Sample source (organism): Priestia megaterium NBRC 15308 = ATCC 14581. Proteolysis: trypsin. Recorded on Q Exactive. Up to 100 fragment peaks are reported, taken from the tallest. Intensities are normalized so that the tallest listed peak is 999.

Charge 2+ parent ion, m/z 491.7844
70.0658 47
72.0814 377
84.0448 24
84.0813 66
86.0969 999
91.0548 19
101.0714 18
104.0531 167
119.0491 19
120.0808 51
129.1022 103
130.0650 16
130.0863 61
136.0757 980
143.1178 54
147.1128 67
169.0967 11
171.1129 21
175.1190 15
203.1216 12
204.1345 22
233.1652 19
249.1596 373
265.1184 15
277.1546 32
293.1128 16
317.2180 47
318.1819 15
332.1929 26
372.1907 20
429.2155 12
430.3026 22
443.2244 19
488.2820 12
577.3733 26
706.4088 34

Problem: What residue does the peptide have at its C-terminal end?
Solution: That is lysine (K).

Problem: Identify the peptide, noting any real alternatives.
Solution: LYEFLGLK
Chance of being right: 98%

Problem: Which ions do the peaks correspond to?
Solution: 84.0448 is imm(E-H2O); 84.0813 is imm(K-NH3); 86.0969 is imm(L/I); 120.0808 is imm(F); 129.1022 is y1-H2O; 130.0863 is y1-NH3; 136.0757 is imm(Y); 143.1178 is internal-LG-CO; 147.1128 is y1; 171.1129 is internal-LG; 249.1596 is a2; 265.1184 is internal-YE-CO; 277.1546 is b2; 293.1128 is internal-YE; 317.2180 is y3; 318.1819 is internal-FLG; 430.3026 is y4; 577.3733 is y5; 706.4088 is y6

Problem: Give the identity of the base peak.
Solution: m/z 86.0969, ion imm(L/I), the immonium ion of leucine or isoleucine.